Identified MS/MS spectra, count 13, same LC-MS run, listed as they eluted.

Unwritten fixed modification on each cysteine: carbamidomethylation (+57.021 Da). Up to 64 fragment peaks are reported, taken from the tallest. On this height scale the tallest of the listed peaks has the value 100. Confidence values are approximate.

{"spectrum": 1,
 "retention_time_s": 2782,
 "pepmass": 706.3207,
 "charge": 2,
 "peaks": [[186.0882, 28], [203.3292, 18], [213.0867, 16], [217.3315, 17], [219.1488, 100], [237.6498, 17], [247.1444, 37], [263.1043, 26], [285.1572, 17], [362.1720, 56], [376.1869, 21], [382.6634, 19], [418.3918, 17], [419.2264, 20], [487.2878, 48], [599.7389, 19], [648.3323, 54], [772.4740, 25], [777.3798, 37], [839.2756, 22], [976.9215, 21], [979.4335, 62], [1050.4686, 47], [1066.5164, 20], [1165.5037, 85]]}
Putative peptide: VFDASDEGATSNAK (confidence 0.90)
Explained peaks: int. NA = 186.09, a2 = 219.15, b2 = 247.14, int. FD = 263.10, b3 = 362.17, y4 = 419.23, y7 = 648.33, y8 = 777.38, y10 = 979.43, y11 = 1050.47, y12 = 1165.50

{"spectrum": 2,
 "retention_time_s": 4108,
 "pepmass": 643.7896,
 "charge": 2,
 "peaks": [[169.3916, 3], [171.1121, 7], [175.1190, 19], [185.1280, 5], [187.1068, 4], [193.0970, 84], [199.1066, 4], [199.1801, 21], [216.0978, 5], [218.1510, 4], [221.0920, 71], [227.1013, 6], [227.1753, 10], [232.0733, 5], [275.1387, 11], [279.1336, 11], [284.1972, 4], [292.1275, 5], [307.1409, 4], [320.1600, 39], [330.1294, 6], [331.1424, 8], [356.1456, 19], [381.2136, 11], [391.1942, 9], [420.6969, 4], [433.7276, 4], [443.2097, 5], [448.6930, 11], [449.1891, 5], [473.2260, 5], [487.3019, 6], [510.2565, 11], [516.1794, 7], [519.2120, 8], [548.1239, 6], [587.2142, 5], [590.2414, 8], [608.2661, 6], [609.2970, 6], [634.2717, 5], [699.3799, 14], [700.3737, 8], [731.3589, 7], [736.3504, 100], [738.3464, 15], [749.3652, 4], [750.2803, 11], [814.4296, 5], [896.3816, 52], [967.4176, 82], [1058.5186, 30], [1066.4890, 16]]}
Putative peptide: GYVACPEEYAK (confidence 0.99)
Explained peaks: int. VA = 171.11, a2 = 193.10, int. PE-CO = 199.11, y2 = 218.15, b2 = 221.09, int. PE = 227.10, int. AC = 232.07, b3 = 320.16, int. VAC = 331.14, int. PEE = 356.15, y3 = 381.21, b4 = 391.19, y7²⁺ = 448.69, y4 = 510.26, int. CPEE = 516.18, int. PEEY = 519.21, int. PEEYA = 590.24, y6 = 736.35, y7 = 896.38, y8 = 967.42, y9 = 1066.49

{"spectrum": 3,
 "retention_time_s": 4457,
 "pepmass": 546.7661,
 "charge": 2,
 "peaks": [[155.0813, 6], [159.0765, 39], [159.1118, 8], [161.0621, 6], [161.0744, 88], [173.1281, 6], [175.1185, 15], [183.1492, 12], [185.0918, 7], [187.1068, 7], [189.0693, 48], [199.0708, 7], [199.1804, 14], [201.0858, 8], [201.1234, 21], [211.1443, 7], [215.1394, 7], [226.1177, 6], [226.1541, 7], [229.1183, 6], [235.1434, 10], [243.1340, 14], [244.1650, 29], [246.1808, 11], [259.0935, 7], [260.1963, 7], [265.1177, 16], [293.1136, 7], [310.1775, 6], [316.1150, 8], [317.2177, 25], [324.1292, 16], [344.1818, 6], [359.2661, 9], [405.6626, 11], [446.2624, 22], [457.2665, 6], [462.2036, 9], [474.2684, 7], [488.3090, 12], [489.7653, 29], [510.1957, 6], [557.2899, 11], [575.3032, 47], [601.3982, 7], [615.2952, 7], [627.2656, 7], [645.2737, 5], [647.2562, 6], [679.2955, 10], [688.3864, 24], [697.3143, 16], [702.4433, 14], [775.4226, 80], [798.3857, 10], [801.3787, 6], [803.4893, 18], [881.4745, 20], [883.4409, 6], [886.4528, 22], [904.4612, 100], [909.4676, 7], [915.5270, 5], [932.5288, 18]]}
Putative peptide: GMESIEEGIK (confidence 0.99)
Explained peaks: a2 = 161.07, int. SI-CO = 173.13, b2 = 189.07, int. SI = 201.12, int. IE-CO = 215.14, int. IE = 243.13, int. EE = 259.09, y2 = 260.20, int. EEG = 316.12, y3 = 317.22, y4 = 446.26, y5-H2O = 557.29, y5 = 575.30, y6 = 688.39, y7 = 775.42, y8-H2O = 886.45, y8 = 904.46

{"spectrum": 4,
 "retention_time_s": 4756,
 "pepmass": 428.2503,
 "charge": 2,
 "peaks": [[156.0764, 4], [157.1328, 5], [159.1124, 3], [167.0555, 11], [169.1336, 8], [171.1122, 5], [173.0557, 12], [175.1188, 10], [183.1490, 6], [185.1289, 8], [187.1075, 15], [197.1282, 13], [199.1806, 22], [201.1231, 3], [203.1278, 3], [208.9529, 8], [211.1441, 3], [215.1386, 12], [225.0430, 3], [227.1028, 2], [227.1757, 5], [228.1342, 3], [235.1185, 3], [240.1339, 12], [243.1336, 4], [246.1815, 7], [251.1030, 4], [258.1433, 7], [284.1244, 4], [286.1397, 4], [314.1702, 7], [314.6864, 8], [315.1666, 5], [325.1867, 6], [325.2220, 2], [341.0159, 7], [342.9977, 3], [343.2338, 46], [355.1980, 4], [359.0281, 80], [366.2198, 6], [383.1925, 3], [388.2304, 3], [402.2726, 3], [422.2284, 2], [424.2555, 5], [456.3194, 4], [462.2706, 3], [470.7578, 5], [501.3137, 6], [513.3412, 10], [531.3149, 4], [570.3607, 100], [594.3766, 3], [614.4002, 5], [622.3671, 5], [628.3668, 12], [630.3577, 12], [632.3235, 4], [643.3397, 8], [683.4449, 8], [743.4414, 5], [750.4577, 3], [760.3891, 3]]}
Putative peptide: DGLGGLPVK (confidence 0.99)
Explained peaks: b2 = 173.06, int. GLG = 228.13, y2 = 246.18, a3 = 258.14, b3 = 286.14, int. GGLP = 325.19, y3-H2O = 325.22, y3 = 343.23, y4 = 456.32, y5 = 513.34, y6 = 570.36, y7 = 683.44

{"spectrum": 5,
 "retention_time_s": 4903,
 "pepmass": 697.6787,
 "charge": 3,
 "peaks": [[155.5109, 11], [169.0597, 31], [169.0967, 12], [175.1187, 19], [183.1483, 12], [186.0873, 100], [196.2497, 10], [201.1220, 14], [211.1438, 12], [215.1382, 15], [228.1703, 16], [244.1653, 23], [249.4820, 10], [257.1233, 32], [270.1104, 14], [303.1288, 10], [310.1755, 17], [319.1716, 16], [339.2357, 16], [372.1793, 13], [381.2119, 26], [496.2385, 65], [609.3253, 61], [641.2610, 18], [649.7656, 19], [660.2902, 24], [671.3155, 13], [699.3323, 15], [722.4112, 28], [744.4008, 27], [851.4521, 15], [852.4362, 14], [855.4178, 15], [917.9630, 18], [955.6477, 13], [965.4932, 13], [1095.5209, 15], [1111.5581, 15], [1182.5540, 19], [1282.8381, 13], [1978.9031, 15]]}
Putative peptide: ANAPLKENASDEEIIN(+0.98)AYK (confidence 0.99)
Explained peaks: b2-NH3 = 169.06, int. AP = 169.10, int. PL-CO = 183.15, b2 = 186.09, int. PL = 211.14, b3 = 257.12, y2 = 310.18, int. EEI = 372.18, y3 = 381.21, y4 = 496.24, y5 = 609.33, y6 = 722.41, y7 = 851.45, y16²⁺ = 917.96, y9 = 1095.52, b11 = 1111.56, y10 = 1182.55

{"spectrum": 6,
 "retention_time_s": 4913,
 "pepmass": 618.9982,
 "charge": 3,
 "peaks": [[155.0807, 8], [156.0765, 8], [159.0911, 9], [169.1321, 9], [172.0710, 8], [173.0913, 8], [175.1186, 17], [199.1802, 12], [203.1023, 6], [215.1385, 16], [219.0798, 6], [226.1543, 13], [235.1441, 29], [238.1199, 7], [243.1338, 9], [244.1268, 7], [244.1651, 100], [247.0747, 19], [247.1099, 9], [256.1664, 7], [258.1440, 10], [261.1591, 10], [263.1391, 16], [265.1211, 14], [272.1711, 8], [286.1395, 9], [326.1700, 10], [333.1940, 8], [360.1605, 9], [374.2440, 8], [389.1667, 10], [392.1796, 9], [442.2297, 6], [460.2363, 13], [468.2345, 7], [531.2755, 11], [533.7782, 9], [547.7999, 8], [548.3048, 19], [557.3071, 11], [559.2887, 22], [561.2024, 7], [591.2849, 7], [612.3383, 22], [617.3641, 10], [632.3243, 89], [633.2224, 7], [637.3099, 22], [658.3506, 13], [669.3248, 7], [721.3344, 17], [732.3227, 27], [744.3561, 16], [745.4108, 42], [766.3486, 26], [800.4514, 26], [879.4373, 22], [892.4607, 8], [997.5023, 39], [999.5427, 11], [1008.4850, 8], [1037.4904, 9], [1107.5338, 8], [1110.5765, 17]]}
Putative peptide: TGKPVEVDGNLITATDPK (confidence 0.90)
Explained peaks: y2-H2O = 226.15, y2 = 244.17, int. PVE = 326.17, int. TATD = 389.17, b9²⁺ = 442.23, y4 = 460.24, y5 = 531.28, b6 = 612.34, y6 = 632.32, y7 = 745.41, b10 = 997.50, b11 = 1110.58

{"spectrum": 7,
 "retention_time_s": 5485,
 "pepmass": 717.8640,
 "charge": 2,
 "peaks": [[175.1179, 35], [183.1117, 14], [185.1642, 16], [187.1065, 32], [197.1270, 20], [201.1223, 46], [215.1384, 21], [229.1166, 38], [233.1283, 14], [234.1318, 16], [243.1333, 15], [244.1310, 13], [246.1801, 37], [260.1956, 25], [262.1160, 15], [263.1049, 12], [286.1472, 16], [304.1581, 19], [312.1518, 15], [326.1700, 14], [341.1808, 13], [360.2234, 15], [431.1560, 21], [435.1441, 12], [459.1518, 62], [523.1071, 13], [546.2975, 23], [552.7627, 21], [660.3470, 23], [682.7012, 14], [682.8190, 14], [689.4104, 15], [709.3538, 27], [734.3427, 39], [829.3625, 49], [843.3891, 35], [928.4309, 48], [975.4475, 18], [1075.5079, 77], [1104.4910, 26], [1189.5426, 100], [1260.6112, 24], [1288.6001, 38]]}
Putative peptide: DVEVRDDVFNVK (confidence 0.99)
Explained peaks: a2 = 187.11, int. VE-CO = 201.12, int. VE = 229.12, y2 = 246.18, int. FN = 262.12, y3 = 360.22, y9²⁺ = 546.30, y11²⁺ = 660.35, p-NH3²⁺ = 709.35, b7 = 829.36, b8 = 928.43, b9 = 1075.51, b10 = 1189.54, a11 = 1260.61, b11 = 1288.60

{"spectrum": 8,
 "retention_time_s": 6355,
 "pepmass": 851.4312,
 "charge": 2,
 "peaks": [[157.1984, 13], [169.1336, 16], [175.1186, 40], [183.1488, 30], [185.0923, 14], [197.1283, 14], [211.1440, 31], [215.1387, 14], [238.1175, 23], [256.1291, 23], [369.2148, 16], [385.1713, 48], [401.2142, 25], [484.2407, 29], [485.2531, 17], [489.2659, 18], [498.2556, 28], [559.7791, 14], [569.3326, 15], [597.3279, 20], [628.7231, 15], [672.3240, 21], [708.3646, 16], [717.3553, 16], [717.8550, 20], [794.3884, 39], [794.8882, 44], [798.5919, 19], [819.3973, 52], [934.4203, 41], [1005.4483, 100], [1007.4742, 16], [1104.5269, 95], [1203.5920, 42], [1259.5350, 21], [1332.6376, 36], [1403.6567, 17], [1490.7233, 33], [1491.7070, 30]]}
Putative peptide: LPSAEVVADFHCVTR with an M+1 precursor (confidence 0.90)
Explained peaks: y1 = 175.12, a2 = 183.15, int. PS = 185.09, b2 = 211.14, int. PSA-H2O = 238.12, int. PSA = 256.13, b4 = 369.21, int. PSAE = 385.17, int. PSAEV = 484.24, b5 = 498.26, a6 = 569.33, b6 = 597.33, y5 = 672.32, y14²⁺ = 794.39, y14²⁺ M+1 = 794.89, y6 = 819.40, y7 = 934.42, y8 = 1005.45, y9 = 1104.53, y10 = 1203.59, y11 = 1332.64, y12 = 1403.66, y13 = 1490.72

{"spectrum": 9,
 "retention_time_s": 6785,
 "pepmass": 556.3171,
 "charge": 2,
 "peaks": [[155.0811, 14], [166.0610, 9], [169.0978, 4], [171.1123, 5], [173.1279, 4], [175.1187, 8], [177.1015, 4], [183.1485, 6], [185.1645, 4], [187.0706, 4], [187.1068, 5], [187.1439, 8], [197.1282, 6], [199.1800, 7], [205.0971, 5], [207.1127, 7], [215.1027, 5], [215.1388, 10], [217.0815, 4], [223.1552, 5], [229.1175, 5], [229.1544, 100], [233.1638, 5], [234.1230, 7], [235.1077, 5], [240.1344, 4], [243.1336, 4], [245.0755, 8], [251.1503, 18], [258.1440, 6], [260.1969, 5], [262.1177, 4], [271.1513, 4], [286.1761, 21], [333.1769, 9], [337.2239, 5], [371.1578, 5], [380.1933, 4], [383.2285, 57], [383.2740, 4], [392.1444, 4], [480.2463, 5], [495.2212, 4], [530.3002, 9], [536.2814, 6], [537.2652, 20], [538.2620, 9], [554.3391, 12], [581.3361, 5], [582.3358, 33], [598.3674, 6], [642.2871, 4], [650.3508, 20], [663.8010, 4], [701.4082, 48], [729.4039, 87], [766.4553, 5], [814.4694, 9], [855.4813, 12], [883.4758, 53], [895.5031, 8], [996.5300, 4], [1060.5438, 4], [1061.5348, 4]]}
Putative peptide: RNPTIFPGPL (confidence 0.99)
Explained peaks: int. PG = 155.08, int. TI-CO = 187.14, int. TI-H2O = 197.13, int. TI = 215.14, y2 = 229.15, b2 = 271.15, y3 = 286.18, y4 = 383.23, y5 = 530.30, a5 = 554.34, b5 = 582.34, a6 = 701.41, b6 = 729.40, a8 = 855.48, b8 = 883.48

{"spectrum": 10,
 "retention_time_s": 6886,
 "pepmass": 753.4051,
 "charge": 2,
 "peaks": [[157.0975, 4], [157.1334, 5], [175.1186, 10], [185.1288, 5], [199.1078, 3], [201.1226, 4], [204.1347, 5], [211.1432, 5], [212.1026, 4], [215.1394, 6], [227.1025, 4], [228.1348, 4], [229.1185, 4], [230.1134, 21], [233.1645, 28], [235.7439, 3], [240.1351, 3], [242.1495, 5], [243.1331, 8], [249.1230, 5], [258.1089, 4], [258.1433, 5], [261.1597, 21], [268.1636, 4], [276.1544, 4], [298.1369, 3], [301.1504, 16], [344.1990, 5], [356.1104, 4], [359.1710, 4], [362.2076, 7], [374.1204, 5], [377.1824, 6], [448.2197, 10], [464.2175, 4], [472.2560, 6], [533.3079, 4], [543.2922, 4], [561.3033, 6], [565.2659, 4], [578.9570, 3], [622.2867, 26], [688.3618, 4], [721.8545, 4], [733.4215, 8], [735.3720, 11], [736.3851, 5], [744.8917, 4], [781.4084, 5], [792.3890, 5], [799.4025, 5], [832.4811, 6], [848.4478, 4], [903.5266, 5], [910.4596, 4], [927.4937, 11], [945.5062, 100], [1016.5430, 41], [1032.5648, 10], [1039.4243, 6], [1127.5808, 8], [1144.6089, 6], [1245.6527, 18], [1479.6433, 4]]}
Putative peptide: IFTQAPLIGTGMEK (confidence 0.99)
Explained peaks: int. PL = 211.14, int. TQ-H2O = 212.10, int. TQ = 230.11, a2 = 233.16, int. FT = 249.12, y2-H2O = 258.14, b2 = 261.16, y2 = 276.15, int. TQA = 301.15, b3-H2O = 344.20, int. FTQ-H2O = 359.17, b3 = 362.21, int. FTQ = 377.18, int. FTQA = 448.22, y4 = 464.22, b4-H2O = 472.26, a5 = 533.31, b5-H2O = 543.29, b5 = 561.30, y5 = 565.27, y6 = 622.29, y7 = 735.37, p-NH3²⁺ = 744.89, y8 = 848.45, y9-H2O = 927.49, y9 = 945.51, y10 = 1016.54, y11-NH3 = 1127.58, y11 = 1144.61, y12 = 1245.65

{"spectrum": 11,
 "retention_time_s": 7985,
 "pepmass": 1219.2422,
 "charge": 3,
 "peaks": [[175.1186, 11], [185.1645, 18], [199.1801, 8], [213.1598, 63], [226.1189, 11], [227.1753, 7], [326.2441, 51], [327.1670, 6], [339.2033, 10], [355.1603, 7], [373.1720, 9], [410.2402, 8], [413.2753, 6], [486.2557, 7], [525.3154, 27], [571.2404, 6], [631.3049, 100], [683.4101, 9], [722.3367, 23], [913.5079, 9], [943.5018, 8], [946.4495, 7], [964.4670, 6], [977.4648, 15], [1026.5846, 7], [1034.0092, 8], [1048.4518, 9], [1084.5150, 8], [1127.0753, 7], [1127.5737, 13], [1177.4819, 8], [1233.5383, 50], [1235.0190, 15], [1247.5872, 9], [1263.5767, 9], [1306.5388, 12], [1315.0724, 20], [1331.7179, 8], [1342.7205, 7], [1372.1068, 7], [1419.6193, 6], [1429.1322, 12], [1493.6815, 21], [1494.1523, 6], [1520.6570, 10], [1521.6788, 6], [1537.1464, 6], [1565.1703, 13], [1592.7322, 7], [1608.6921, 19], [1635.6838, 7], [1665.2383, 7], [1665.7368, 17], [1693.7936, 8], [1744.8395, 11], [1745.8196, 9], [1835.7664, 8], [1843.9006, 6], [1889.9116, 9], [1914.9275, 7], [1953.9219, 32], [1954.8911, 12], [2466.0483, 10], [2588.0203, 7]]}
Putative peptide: VLIISGSENLYPAEFEEKDTLEENGMDPETER with an M+1 precursor (confidence 0.90)
Explained peaks: y1 = 175.12, a2 = 185.16, int. LI-CO = 199.18, b2 = 213.16, int. LI = 227.18, b3 = 326.24, int. EKD-H2O = 355.16, int. EKD = 373.17, y5 = 631.30, b9 = 913.51, b10 = 1026.58, y9 = 1048.45, y10 = 1177.48, y21²⁺ = 1233.54, y11 = 1306.54, y22²⁺ = 1315.07, y12 = 1419.62, y13 = 1520.66, y27²⁺ = 1565.17, y28²⁺ = 1608.69, y14 = 1635.68, y29²⁺ = 1665.24, y29²⁺ M+1 = 1665.74, y21 = 2466.05

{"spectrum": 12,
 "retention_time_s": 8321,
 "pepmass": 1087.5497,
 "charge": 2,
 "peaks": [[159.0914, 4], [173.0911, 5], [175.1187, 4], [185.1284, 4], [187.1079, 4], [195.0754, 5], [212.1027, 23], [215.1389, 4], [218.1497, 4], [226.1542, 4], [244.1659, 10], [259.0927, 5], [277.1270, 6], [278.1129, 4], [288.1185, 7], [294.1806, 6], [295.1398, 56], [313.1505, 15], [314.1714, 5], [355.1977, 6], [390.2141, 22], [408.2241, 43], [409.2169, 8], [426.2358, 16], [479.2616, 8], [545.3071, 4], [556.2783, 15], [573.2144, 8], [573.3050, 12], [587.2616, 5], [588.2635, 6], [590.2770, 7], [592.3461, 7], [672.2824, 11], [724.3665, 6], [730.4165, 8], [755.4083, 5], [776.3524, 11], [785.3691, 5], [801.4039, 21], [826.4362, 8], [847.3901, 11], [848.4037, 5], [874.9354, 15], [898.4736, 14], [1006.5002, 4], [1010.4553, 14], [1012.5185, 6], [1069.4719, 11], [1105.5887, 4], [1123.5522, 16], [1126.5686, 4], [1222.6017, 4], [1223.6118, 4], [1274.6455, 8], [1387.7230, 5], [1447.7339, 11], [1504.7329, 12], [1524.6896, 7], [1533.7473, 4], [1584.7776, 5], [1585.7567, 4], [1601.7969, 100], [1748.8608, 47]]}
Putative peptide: NPTIFPGPQVLYAWNEEAK (confidence 0.99)
Explained peaks: immonium W = 159.09, b2-NH3 = 195.08, b2 = 212.10, int. TI = 215.14, y2 = 218.15, int. EE = 259.09, b3-H2O = 295.14, b3 = 313.15, b4-H2O = 408.22, b4 = 426.24, int. PGPQV = 479.26, a5 = 545.31, b5-NH3 = 556.28, b5 = 573.31, y5 = 590.28, int. PGPQVL = 592.35, y12²⁺ = 724.37, y6 = 776.35, y14²⁺ = 801.40, y7 = 847.39, y15²⁺ = 874.94, y8 = 1010.46, y9 = 1123.55, y10 = 1222.60, y10 M+1 = 1223.61, y12 = 1447.73, y13 = 1504.73, y14-NH3 = 1584.78, y14 = 1601.80, y15 = 1748.86

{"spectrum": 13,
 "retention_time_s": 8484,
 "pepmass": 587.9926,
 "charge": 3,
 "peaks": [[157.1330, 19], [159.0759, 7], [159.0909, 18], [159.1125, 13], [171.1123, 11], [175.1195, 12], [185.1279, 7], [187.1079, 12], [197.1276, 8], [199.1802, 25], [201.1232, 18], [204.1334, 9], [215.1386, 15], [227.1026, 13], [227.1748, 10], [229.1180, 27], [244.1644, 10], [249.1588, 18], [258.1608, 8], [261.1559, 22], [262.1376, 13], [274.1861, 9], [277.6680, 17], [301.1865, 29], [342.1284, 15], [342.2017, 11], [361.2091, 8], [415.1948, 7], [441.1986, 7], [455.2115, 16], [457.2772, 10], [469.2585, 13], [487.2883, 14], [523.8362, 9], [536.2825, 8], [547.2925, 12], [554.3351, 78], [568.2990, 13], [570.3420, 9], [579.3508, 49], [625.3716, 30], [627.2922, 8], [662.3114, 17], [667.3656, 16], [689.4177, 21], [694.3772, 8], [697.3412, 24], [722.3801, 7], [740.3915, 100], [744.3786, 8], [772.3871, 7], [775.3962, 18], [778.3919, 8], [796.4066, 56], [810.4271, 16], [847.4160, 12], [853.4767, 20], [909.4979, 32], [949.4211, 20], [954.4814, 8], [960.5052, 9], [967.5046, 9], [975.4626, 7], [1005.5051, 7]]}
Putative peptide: VPEDLLELLDAPGVGPK (confidence 0.99)
Explained peaks: b2 = 197.13, y2 = 244.16, y6²⁺ = 277.67, y3 = 301.19, int. PED = 342.13, int. DLL = 342.20, b4 = 441.20, int. PEDL = 455.21, y5 = 457.28, y6 = 554.34, int. PEDLL = 568.30, y7 = 625.37, b6 = 667.37, int. PEDLLE = 697.34, y8-H2O = 722.38, y8 = 740.39, b7-H2O = 778.39, b7 = 796.41, y9 = 853.48, b8 = 909.50

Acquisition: The biological source of the sample is Aquifex aeolicus. Sample details: strain: VF5; material: cells; medium: SME mineral medium with thiosulfate under H2/CO2; time: late exponential phase; extract: total protein extract (5% SDS), S-Trap digestion. Protease: trypsin. Recorded with HCD fragmentation (instrument: Q Exactive).